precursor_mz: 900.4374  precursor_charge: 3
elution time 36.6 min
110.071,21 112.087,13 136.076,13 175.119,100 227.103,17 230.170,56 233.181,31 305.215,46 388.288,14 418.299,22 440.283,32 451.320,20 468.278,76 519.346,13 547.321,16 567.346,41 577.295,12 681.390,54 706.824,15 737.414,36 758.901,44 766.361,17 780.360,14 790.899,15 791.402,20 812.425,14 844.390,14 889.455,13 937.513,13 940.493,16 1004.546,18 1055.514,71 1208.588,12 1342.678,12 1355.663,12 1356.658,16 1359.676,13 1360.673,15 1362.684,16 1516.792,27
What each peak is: 175.119 = y1+, 577.295 = y5+, 468.278 = b1+, 567.346 = b2+, 681.390 = b3+, 812.425 = b4+, 940.493 = b5+, 1055.514 = b6+, 440.283 = a1+, 227.103 = PE internal, 112.087 = immonium R-NH3, 136.076 = immonium Y, 305.215 = tag ion
Proposed peptide: [TMTpro]-YVNMQDPEM[Oxidation]DM[Oxidation]K[TMTpro]SVTDR
Confidence: 0.99
PTMs: a TMTpro tag on the N-terminus, oxidation on M9, oxidation on M11 and a TMTpro tag on K12
Calculated mass: 2698.2898 Da
Precursor error: +0.2 ppm
Backbone bonds with an ion: 8 of 16
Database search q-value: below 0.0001
Source protein: NADH dehydrogenase [ubiquinone] iron-sulfur protein 8, mitochondrial (NDUFS8, O00217)
Position in protein: 38-54
Observed mass: 2698.290 Da

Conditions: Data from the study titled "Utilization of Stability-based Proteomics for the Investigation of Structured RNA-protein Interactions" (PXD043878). The sample is from Homo sapiens. The proteins underwent trypsin digestion. Note that the data were acquired on Orbitrap Exploris 480 with HCD fragmentation.